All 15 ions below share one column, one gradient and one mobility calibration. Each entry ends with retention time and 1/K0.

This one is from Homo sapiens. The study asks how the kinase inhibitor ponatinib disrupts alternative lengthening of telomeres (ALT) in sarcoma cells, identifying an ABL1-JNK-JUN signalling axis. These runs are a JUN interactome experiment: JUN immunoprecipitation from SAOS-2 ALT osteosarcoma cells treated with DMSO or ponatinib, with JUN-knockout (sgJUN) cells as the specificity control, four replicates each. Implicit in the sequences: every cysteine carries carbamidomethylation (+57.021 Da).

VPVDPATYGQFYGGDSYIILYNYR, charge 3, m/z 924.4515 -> 1/K0 1.063, RT 81.4 min
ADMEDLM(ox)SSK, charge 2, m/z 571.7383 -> 1/K0 0.830, RT 20.1 min
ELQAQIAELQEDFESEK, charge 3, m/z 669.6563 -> 1/K0 0.877, RT 76.4 min
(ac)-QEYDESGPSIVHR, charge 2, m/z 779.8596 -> 1/K0 0.964, RT 29.0 min
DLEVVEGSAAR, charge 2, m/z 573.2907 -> 1/K0 0.824, RT 30.1 min
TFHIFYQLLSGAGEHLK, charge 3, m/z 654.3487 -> 1/K0 0.892, RT 76.4 min
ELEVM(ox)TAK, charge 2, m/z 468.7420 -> 1/K0 0.773, RT 15.1 min
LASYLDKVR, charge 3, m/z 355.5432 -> 1/K0 0.711, RT 25.4 min
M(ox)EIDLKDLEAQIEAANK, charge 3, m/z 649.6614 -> 1/K0 0.805, RT 74.7 min
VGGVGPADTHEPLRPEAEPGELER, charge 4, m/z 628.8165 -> 1/K0 0.848, RT 36.7 min
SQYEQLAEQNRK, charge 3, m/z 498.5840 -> 1/K0 0.760, RT 14.4 min
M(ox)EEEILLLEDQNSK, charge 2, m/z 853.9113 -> 1/K0 1.012, RT 55.6 min
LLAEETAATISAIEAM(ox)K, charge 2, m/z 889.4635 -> 1/K0 1.061, RT 73.7 min
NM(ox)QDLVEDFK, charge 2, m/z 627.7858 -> 1/K0 0.871, RT 39.2 min
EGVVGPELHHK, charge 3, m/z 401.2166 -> 1/K0 0.698, RT 12.6 min